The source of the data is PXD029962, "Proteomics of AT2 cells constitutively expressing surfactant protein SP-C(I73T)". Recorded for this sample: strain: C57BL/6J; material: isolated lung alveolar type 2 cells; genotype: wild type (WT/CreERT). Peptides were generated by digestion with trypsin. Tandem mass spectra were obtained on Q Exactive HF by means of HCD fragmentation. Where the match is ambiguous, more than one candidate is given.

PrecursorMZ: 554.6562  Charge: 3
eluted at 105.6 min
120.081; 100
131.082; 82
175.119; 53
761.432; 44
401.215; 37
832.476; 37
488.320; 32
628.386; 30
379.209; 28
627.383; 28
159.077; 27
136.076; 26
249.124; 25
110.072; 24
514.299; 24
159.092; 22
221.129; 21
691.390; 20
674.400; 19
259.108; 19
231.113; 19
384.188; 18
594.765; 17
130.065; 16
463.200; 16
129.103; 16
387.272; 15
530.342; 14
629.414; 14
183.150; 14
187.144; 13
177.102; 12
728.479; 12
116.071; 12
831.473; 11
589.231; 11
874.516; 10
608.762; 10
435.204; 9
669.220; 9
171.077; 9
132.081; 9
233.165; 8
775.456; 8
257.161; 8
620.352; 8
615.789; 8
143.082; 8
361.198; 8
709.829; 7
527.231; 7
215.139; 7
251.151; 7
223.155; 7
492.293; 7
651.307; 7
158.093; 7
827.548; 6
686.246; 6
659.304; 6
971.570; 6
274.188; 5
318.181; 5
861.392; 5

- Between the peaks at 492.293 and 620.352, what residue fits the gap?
  They sit 128.059 apart, and that matches glutamine (Q) (residue mass 128.059).

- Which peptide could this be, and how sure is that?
  * LQHIQAPLSWTLVR, probability 99%

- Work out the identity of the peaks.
  y1 at 175.119 | y6 at 761.432 | y4 at 488.320 | b3 at 379.209 | immonium H at 110.072 | immonium W at 159.092 | b6 at 691.390 | y5 at 674.400 | y3 at 387.272 | parent++ at 831.473 | y7 at 874.516 | y2-NH3 at 257.161 | b5 at 620.352 | b3-H2O at 361.198 | b4 at 492.293 | y1-NH3 at 158.093 | y8 at 971.570 | y2 at 274.188

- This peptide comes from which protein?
  Methyltransferase like 7A1 (Tmt1a, Q8C6B0), residues 222 to 235.

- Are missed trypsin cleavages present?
  It has none.